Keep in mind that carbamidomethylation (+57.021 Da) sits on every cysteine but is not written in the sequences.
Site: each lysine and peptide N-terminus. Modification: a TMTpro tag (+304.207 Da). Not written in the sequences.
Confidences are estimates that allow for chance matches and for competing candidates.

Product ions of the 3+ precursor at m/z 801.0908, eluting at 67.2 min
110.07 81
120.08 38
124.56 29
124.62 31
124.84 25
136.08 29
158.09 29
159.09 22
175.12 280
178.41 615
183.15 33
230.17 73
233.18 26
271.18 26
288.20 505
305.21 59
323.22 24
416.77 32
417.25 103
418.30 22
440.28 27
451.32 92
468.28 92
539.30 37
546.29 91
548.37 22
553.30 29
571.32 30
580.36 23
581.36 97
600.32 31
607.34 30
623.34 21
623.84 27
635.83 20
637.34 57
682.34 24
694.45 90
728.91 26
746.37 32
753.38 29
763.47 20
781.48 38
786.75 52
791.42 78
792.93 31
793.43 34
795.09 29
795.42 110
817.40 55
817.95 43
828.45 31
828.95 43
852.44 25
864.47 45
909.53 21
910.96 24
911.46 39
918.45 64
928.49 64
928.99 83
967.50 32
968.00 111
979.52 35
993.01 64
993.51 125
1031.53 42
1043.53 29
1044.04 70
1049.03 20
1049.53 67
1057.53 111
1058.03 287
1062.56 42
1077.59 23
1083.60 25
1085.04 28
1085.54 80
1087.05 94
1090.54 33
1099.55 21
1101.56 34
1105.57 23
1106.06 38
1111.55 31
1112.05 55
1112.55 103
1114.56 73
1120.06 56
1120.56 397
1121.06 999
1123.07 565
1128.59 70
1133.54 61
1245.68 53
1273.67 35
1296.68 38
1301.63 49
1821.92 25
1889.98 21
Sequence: unassigned

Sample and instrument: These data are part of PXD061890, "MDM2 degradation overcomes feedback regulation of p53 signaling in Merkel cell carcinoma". The sample was prepared from Homo sapiens. Digest: trypsin. The peptide ions were fragmented by HCD; the mass spectrometer was Orbitrap Fusion Lumos.